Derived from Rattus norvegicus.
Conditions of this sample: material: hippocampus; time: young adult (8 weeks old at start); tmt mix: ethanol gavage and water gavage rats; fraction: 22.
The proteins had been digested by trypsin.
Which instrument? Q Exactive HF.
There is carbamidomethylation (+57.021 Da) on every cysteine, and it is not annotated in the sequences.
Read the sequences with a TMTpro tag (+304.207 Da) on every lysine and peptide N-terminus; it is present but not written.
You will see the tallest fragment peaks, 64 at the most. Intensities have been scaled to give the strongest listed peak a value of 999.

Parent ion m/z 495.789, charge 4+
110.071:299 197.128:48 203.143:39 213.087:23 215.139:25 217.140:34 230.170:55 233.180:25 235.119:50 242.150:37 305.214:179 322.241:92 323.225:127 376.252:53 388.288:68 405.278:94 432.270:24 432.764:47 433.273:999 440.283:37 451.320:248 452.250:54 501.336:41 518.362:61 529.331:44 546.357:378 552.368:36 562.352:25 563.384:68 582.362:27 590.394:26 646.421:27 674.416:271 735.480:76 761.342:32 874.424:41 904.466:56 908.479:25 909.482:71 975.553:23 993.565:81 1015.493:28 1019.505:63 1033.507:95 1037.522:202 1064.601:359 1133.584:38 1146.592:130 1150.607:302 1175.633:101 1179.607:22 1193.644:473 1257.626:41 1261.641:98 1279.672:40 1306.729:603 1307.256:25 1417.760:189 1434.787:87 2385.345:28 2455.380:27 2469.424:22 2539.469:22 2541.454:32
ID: QLQLEAEEQRK [99%]
Monoisotopic mass: 1979.1297 Da; Explained intensity: 63%; Bond coverage: 10 of 10; Protein's organism: Rattus norvegicus; Measured neutral mass: 1979.127 Da; Stretches of unproven order: none
Peak identities: y2^3 = 203.143 | int. LQ = 242.150 | cleaved tag = 305.214 | a1 = 405.278 | y4^2 = 432.764 | b1 = 433.273 | y1 = 451.320 | a2 = 518.362 | b2-NH3 = 529.331 | b2 = 546.357 | y2-NH3 = 590.394 | a3 = 646.421 | b3 = 674.416 | y3 = 735.480 | y5-H2O = 975.553 | y5 = 993.565 | y6 = 1064.601 | y7-H2O = 1175.633 | y7 = 1193.644 | y8 = 1306.729 | y9-NH3 = 1417.760 | y9 = 1434.787